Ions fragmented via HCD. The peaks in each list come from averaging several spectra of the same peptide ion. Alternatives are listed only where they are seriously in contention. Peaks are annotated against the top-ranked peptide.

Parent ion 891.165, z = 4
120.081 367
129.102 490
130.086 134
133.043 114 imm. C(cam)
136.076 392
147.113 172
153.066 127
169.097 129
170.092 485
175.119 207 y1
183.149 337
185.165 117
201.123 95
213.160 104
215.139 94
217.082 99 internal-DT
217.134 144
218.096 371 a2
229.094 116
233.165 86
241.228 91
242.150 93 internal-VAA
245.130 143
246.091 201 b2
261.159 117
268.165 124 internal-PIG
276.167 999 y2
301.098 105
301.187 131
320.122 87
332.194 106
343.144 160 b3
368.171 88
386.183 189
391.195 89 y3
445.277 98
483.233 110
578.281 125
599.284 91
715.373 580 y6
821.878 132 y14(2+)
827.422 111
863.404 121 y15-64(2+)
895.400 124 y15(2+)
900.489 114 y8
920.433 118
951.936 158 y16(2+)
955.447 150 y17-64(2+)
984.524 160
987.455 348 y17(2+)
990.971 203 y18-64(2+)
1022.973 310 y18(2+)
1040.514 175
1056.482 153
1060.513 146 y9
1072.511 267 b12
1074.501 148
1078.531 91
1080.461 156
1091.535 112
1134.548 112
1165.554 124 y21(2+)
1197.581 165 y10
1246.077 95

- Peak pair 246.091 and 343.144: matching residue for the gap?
  The separation is 97.053, consistent with proline (P) at residue mass 97.053.

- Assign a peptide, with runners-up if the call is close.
  NMPIGSGLGSSAC[Carbamidomethyl]SVVAALM[Oxidation]AMNEHC[Carbamidomethyl]GKPLNDTR (confidence 85%); or NMPIGSGLGSSAC[Carbamidomethyl]SVVAALMAM[Oxidation]NEHC[Carbamidomethyl]GKPLNDTR (confidence 10%)
The fragments leave the site open.

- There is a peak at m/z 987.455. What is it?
  What appears at m/z 987.455 is y17(2+), namely the last 17 residues (ALMAMNEHCGKPLNDTR), charge 2+.

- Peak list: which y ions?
  y1, y2, y3, y6, y8, y9, y10, y14, y15, y16, y17, y18 and y21.

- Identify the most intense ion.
  The annotation at m/z 276.167 is y2, which stands for the last 2 residues (TR), charge 1+.

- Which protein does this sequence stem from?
  Homoserine kinase (thrB, P00547), residues 89 to 122.